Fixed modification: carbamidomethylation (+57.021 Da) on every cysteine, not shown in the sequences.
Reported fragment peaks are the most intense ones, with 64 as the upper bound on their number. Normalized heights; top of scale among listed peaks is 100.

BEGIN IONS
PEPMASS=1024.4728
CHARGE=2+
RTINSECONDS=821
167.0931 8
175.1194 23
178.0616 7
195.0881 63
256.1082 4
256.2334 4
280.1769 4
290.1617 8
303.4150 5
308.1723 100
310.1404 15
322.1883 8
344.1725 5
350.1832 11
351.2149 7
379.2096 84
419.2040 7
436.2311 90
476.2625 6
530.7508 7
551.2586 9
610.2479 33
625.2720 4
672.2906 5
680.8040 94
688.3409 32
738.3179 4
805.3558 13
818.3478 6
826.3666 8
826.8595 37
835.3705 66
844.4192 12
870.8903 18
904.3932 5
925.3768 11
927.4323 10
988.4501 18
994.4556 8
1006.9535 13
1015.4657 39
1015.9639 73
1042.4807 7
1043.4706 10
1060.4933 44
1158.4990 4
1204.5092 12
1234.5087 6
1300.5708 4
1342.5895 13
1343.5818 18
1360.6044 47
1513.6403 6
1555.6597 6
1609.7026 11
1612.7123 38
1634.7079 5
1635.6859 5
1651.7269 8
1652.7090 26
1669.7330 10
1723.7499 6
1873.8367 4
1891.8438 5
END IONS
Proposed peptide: GHLAPPDGQDSERHDNFR
Match probability: 0.99
Other contenders: n/a
Formula: C85H126N30O30 | Monoisotopic mass: 2046.9256 Da | Precursor error: +2.7 ppm | Share of listed intensity explained: 74% | Cleavages seen: 12 of 17 | Protein match: Urease subunit alpha (ureC, A0A0S4KV95) | Protein positions: 389-406 | Measured neutral mass: 2046.931 Da | Order taken from the database: G1-H2, G8-D10, S11-E12, R13-H14
Peak identities: a2+ 167.0931, y1+ 175.1194, b2+ 195.0881, a3+ 280.1769, b3-H2O+ 290.1617, b3+ 308.1723, internal PPD 310.1404, y2+ 322.1883, a4+ 351.2149, b4+ 379.2096, y3-NH3+ 419.2040, y3+ 436.2311, b5+ 476.2625, y4+ 551.2586, internal PPDGQD 610.2479, b7+ 688.3409, y12++ 738.3179, y14-H2O++ 826.3666, y14-NH3++ 826.8595, y14++ 835.3705, y6+ 844.4192, y15++ 870.8903, y16++ 927.4323, b10+ 988.4501, p-H2O++ 1015.4657, p-NH3++ 1015.9639, y8-H2O+ 1042.4807, y8-NH3+ 1043.4706, y8+ 1060.4933, y9-NH3+ 1158.4990, y13-NH3+ 1555.6597, b15+ 1612.7123, y14-H2O+ 1651.7269, y14-NH3+ 1652.7090, y14+ 1669.7330, y15-NH3+ 1723.7499, b17+ 1873.8367

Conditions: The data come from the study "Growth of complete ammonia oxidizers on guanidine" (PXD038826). Species of origin: Candidatus Nitrospira inopinata. Proteins were proteolysed with trypsin. Instrument = Q Exactive HF; fragmentation = HCD.